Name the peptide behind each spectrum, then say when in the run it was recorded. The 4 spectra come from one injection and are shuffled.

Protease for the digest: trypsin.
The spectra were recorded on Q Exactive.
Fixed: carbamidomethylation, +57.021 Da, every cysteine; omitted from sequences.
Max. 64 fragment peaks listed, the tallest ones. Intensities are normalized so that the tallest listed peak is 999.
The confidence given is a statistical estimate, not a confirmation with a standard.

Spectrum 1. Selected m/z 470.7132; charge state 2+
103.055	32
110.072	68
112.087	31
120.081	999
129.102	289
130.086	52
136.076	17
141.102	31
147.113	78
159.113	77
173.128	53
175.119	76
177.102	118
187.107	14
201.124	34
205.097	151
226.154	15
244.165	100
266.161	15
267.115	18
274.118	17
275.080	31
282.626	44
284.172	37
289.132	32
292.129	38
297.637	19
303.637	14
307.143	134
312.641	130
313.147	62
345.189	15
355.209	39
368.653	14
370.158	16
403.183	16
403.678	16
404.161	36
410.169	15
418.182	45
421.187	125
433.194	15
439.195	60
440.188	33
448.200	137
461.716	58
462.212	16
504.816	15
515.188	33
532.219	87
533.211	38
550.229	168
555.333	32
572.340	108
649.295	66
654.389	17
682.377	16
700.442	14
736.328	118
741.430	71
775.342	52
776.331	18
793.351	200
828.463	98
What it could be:
1) FGSVENCK (very high)
Annotated peaks: {"120.081": "imm(F)", "129.102": "y1-H2O", "130.086": "y1-NH3", "147.113": "y1", "159.113": "int. SV-CO", "177.102": "a2", "187.107": "int. SV", "205.097": "b2", "274.118": "b3-H2O", "275.080": "int. NC", "289.132": "y2-H2O", "292.129": "b3", "307.143": "y2", "404.161": "y3-NH3", "421.187": "y3", "532.219": "y4-H2O", "550.229": "y4", "649.295": "y5", "736.328": "y6", "775.342": "y7-H2O", "776.331": "y7-NH3", "793.351": "y7"}
tR = 32.4 min

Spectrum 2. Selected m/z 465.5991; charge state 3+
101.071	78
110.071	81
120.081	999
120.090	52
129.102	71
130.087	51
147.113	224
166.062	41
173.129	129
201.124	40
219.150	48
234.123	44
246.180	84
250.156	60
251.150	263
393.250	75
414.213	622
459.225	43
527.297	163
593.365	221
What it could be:
1) IHYIFQSIFVK (very high)
Annotated peaks: {"101.071": "imm(Q)", "110.071": "imm(H)", "120.081": "imm(F)", "129.102": "y1-H2O", "130.087": "y1-NH3", "147.113": "y1", "173.129": "int. SI-CO", "201.124": "int. SI", "246.180": "y2", "251.150": "b2", "393.250": "y3", "414.213": "b3", "527.297": "b4", "593.365": "y5"}
tR = 150.7 min

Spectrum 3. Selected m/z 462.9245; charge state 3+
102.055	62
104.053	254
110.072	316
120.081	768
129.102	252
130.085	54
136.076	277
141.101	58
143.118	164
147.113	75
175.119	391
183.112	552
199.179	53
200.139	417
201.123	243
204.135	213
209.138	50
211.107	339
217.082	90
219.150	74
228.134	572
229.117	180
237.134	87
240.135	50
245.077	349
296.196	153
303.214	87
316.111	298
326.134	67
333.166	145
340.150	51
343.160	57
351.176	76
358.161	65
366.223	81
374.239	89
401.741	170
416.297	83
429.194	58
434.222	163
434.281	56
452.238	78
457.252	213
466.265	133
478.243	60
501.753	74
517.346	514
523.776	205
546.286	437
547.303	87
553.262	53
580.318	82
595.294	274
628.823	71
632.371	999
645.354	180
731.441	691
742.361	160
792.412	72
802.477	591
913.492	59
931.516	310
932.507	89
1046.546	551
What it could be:
1) LNLDEAVDTLKR (very high)
Annotated peaks: {"102.055": "imm(E)", "175.119": "y1", "200.139": "a2", "201.123": "int. LD-CO", "211.107": "b2-NH3", "217.082": "int. DT", "228.134": "b2", "229.117": "int. LD", "245.077": "int. DE", "303.214": "y2", "316.111": "int. DEA", "340.150": "int. LDE-H2O", "343.160": "int. NLD", "358.161": "int. LDE", "366.223": "y6²⁺", "401.741": "y7²⁺", "416.297": "y3", "429.194": "int. LDEA", "457.252": "p-NH3³⁺", "466.265": "y8²⁺", "517.346": "y4", "523.776": "y9²⁺", "580.318": "y10²⁺", "628.823": "y11-NH3²⁺", "632.371": "y5", "731.441": "y6", "802.477": "y7", "931.516": "y8", "1046.546": "y9"}
tR = 114.0 min

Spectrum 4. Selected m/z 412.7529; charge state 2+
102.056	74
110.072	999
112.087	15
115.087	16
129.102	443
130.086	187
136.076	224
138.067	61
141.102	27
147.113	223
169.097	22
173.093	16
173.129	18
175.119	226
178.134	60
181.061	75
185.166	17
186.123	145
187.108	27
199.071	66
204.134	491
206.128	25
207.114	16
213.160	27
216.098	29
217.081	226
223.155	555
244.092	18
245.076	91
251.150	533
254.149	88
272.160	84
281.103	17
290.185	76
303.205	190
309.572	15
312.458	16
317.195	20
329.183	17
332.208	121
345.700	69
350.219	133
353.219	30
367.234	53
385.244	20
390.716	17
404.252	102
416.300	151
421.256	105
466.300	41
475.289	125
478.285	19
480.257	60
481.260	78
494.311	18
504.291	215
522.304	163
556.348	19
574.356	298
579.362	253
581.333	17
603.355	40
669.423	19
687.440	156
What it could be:
1) HLVATVGK (very high)
Annotated peaks: {"110.072": "imm(H)", "129.102": "y1-H2O", "130.086": "y1-NH3", "147.113": "y1", "173.093": "int. AT", "185.166": "int. LV-CO", "186.123": "y2-H2O", "187.108": "y2-NH3", "204.134": "y2", "213.160": "int. LV", "223.155": "a2", "251.150": "b2", "254.149": "int. VAT-H2O", "272.160": "int. VAT", "303.205": "y3", "329.183": "int. ATVG", "332.208": "b3-H2O", "350.219": "b3", "385.244": "int. LVAT", "404.252": "y4", "421.256": "b4", "475.289": "y5", "494.311": "a5", "504.291": "b5-H2O", "522.304": "b5", "556.348": "y6-H2O", "574.356": "y6", "687.440": "y7"}
tR = 27.5 min